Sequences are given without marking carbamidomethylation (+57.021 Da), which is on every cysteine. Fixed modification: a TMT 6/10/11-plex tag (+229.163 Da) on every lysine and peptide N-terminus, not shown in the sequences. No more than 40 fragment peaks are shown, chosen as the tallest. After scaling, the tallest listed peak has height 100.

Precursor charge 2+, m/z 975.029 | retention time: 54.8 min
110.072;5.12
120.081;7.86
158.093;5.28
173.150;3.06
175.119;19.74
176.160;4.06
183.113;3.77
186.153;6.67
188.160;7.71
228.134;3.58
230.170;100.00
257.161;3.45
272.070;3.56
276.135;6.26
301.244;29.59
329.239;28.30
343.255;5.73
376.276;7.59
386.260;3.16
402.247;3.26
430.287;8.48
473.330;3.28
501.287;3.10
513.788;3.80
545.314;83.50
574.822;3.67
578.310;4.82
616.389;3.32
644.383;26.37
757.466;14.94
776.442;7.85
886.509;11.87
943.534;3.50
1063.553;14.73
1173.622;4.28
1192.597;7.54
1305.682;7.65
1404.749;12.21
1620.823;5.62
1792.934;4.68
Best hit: VTDVIEGTEVQFQVR - 99%
Elemental formula: C83[13C]4H142N21[15N]O28
Theoretical neutral mass: 1948.0468 Da
Intensity explained: 85%
From protein: Titin (Ttn, A2ASS6)
Taxon: Mus musculus
Measured neutral mass: 1948.043 Da
Order not shown by the fragments: T8-E9, V10-F12, Q13-V14
Fragment ions: 230.170 (cleaved tag), 545.314 (b3), 301.244 (a1), 329.239 (b1), 644.383 (b4), 175.119 (y1), 757.466 (b5), 1063.553 (y9), 1404.749 (y12), 886.509 (b6), 430.287 (b2), 120.081 (immonium F), 776.442 (y6), 1305.682 (y11), 1192.597 (y10), 276.135 (internal-QF), 1620.823 (y14), 158.093 (y1-NH3), 1173.622 (b9), 228.134 (internal-VQ), 943.534 (b7), 257.161 (y2-NH3), 616.389 (a4), 402.247 (y3)

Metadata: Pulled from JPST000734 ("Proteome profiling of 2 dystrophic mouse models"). The sample material stems from Mus musculus. Sample details: strain: C57BL/6 background; material: tibialis anterior muscle; health: mixed: healthy and Duchenne muscular dystrophy models; time: 16 weeks of age; multiplexed genotypes: wild type, mdx, mdx52 (3 mice each); fraction: IEF fraction 33. Protein digestion was performed with trypsin. Fragment spectra were generated by HCD and measured on Q Exactive.